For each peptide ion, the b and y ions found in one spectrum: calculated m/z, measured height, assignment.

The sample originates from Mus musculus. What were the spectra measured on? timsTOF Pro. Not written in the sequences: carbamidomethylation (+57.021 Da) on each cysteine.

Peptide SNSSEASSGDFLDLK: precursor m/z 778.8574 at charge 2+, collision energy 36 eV
  488.308=1000 [y4]
  505.189=805 [b5]
  576.226=415 [b6]
  635.376=512 [y5]
  807.425=122 [y7]
  894.457=293 [y8]
  981.489=402 [y9]
  1052.526=439 [y10]

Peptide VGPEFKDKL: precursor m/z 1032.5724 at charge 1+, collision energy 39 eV
  503.319=535 [y4]
  530.261=907 [b5]
  650.387=802 [y5]
  658.356=732 [b6]
  773.383=1000 [b7]
  901.478=604 [b8]

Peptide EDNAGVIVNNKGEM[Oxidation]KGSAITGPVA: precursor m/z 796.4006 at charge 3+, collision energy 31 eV
  343.198=748 [y4]
  359.120=428 [b3]
  430.157=546 [b4]
  444.245=193 [y5]
  487.178=613 [b5]
  557.329=403 [y6]
  586.247=336 [b6]
  681.358=748 [y14++]
  699.331=798 [b7]
  738.380=563 [y15++]
  744.343=420 [b14++]
  772.420=336 [y9]
  795.401=185 [y16++]
  798.399=386 [b8]
  836.902=202 [b16++]
  844.935=664 [y17++]
  901.477=496 [y18++]
  915.936=798 [b18++]
  951.012=370 [y19++]
  979.522=765 [y20++]
  1015.041=454 [y21++]
  1023.002=1000 [b20++]
  1051.513=84 [b21++]

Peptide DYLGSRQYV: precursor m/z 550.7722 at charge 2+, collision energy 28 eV
  392.182=457 [b3]
  409.208=154 [y3]
  449.203=68 [b4]
  565.309=278 [y4]
  652.341=574 [y5]
  692.336=259 [b6]
  709.363=1000 [y6]
  820.395=327 [b7]
  822.447=586 [y7]
  983.458=444 [b8]

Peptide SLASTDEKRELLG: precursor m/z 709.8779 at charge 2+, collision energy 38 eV
  575.267=610 [b6]
  587.351=220 [y5]
  715.446=1000 [y6]
  832.405=350 [b8]
  844.489=190 [y7]
  959.516=520 [y8]
  988.506=660 [b9]
  1060.563=90 [y9]

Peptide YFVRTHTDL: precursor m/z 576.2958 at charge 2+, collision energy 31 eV
  311.139=706 [b2]
  485.235=424 [y4]
  667.356=659 [b5]
  742.384=729 [y6]
  804.415=647 [b6]
  841.453=1000 [y7]
  988.521=435 [y8]
  1020.490=670 [b8]

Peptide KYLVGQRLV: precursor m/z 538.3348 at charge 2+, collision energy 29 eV
  387.271=159 [y3]
  405.250=278 [b3]
  504.318=309 [b4]
  515.330=161 [y4]
  572.352=765 [y5]
  671.420=728 [y6]
  689.398=74 [b6]
  784.504=1000 [y7]
  845.499=99 [b7]
  947.567=453 [y8]
  958.583=133 [b8]

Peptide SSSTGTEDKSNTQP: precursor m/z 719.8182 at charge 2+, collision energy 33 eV
  363.151=465 [b4]
  521.220=1000 [b6]
  546.252=918 [y5]
  674.347=837 [y6]
  980.417=512 [b10]
  1076.485=512 [y10]
  1094.460=698 [b11]